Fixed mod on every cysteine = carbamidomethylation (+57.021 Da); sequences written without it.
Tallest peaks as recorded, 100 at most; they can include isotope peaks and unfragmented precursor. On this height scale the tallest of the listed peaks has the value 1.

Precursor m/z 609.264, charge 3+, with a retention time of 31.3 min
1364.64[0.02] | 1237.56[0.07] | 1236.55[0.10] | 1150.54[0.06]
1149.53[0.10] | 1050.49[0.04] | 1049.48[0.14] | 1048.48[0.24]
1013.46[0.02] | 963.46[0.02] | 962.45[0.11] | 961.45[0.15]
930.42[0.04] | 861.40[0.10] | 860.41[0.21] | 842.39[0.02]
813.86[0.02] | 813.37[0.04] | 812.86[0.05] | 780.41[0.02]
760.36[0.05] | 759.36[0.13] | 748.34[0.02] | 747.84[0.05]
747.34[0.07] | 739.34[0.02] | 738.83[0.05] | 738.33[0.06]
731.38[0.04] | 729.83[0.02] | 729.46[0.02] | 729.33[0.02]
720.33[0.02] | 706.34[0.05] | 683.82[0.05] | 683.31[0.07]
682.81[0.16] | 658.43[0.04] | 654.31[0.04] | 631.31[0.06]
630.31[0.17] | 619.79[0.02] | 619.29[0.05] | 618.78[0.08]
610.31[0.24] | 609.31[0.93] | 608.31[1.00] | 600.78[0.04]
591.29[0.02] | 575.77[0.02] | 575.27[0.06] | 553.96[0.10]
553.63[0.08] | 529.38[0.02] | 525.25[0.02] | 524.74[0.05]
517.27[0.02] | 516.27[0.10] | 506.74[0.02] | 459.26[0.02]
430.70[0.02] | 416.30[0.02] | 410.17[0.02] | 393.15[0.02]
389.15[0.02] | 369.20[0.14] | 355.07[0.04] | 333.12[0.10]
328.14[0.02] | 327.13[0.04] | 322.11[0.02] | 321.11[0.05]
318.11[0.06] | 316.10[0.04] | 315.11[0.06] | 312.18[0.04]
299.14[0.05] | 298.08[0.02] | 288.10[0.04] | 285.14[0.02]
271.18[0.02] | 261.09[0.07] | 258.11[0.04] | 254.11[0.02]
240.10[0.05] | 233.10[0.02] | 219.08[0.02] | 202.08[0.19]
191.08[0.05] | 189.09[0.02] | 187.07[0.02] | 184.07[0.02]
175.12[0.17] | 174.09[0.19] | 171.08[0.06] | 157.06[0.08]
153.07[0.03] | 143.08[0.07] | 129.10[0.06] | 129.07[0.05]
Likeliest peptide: NSMEGASTSTTENFGHR
Assignment confidence: almost certain, 99%
Mods: none
Calculated mass: 1824.7697 Da
Share of listed intensity explained: 53%
Backbone bonds with an ion: 15 of 16
From protein: F-box only protein 11 (FBXO11, Q86XK2)
Position in protein: 117-133
Neutral mass: 1824.770 Da
Stretches of unproven order: N1-S2
Matched peaks: 129.07: internal-GA | 171.08: internal-ST-H2O | 174.09: a2 | 175.12: y1 | 184.07: b2-H2O | 187.07: internal-EG | 189.09: internal-ST | 191.08: internal-SM-CO | 202.08: b2 | 219.08: internal-SM | 233.10: internal-ME-CO | 240.10: internal-EGA-H2O | 258.11: internal-EGA | 261.09: internal-ME | 312.18: y2 | 315.11: b3-H2O | 316.10: b3-NH3 | 318.11: internal-MEG | 333.12: b3 | 369.20: y3 | 430.70: y7 2+ | 516.27: y4 | 524.74: y9 2+ | 525.25: y9 2+ 13C | 575.27: y10 2+ | 575.77: y10 2+ 13C | 618.78: y11 2+ | 619.29: y11 2+ 13C | 619.79: y11 2+ 13C2 | 630.31: y5 | 631.31: y5 13C | 654.31: y12 2+ | 682.81: y13 2+ | 683.31: y13 2+ 13C | 683.82: y13 2+ 13C2 | 738.33: y14-H2O 2+ | 738.83: y14-H2O 2+ 13C | 739.34: y14-H2O 2+ 13C2 | 747.34: y14 2+ | 747.84: y14 2+ 13C | 748.34: y14 2+ 13C2 | 759.36: y6 | 760.36: y6 13C | 812.86: y15 2+ | 813.37: y15 2+ 13C | 842.39: y7-H2O | 860.41: y7 | 861.40: y7 13C | 961.45: y8 | 962.45: y8 13C | 963.46: y8 13C2 | 1048.48: y9 | 1049.48: y9 13C | 1050.49: y9 13C2 | 1149.53: y10 | 1150.54: y10 13C

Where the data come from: Species: Homo sapiens. Conditions of this sample: treatment: SP1 motif DNA; method: label-free; reduction/alkylation: TCEP and MMTS. Protein cleavage by trypsin. The fragments were produced by HCD.